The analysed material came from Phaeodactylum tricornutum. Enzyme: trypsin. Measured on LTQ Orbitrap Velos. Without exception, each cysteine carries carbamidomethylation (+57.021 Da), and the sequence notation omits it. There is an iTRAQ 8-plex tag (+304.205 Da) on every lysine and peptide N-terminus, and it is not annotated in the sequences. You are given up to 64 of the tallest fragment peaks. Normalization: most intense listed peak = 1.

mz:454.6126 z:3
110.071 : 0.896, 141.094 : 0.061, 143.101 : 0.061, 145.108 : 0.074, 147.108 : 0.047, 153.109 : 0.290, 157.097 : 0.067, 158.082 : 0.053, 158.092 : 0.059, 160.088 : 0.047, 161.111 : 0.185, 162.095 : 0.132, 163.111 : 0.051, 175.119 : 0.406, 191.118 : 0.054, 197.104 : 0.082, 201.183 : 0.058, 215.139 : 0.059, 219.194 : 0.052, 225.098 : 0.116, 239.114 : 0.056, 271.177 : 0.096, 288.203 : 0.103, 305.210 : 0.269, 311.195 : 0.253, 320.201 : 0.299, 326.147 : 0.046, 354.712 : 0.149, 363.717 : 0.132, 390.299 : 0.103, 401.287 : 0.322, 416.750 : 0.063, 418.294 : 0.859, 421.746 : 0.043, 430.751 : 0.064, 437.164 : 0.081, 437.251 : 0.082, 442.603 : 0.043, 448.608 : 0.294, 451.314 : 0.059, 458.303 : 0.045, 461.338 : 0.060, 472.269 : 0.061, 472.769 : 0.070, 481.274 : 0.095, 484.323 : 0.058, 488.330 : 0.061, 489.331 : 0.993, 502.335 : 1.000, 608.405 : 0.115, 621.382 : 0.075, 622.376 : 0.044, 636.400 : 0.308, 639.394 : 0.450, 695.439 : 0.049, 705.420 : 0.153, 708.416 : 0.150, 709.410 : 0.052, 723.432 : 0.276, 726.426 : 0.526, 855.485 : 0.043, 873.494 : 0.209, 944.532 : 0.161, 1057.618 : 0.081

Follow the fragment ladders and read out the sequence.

The uncharged mass of the precursor at m/z 454.6126 (3+) is 1360.816 Da.

y ladder from the C-terminus, baseline water + proton = 19.018:
y1 175.119: +156.101 = R
y2 288.203: +113.084 = L/I
y3 401.287: +113.084 = L/I
y4 502.335: +101.048 = T
y5 639.394: +137.059 = H
y6 726.426: +87.032 = S
y7 873.494: +147.068 = F
y8 944.532: +71.038 = A
Mass difference, last y ion to MH+: 417.29 = L/I with the terminal +304.21

Beginning at a proton (1.007), read the b ions from the N-terminus:
b1 418.294: +417.287 = L/I with the terminal +304.21
b2 489.331: +71.037 = A
b3 636.400: +147.069 = F
b4 723.432: +87.032 = S

Peptide: IAFSHTLIR | calculated mass: 1360.813 Da. These steps cannot tell L from I.

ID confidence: 99%
Peak assignments: [(110.071, "immonium H"), (158.092, "y1-17"), (175.119, "y1"), (197.104, "internal-SH-28"), (215.139, "internal-TL"), (225.098, "internal-SH"), (239.114, "internal-HT"), (271.177, "y2-17"), (288.203, "y2"), (305.210, "cleaved tag"), (311.195, "y5-18^2"), (320.201, "y5^2"), (326.147, "internal-SHT"), (354.712, "y6-18^2"), (363.717, "y6^2"), (390.299, "a1"), (401.287, "y3"), (418.294, "b1"), (421.746, "b5-18^2"), (430.751, "b5^2"), (437.251, "y7^2"), (448.608, "p-18^3"), (461.338, "a2"), (472.269, "b6-18^2"), (472.769, "y8^2"), (481.274, "b6^2"), (484.323, "y4-18"), (489.331, "b2"), (502.335, "y4"), (608.405, "a3"), (621.382, "y5-18"), (636.400, "b3"), (639.394, "y5"), (695.439, "a4"), (705.420, "b4-18"), (708.416, "y6-18"), (723.432, "b4"), (726.426, "y6"), (855.485, "y7-18"), (873.494, "y7"), (944.532, "y8")]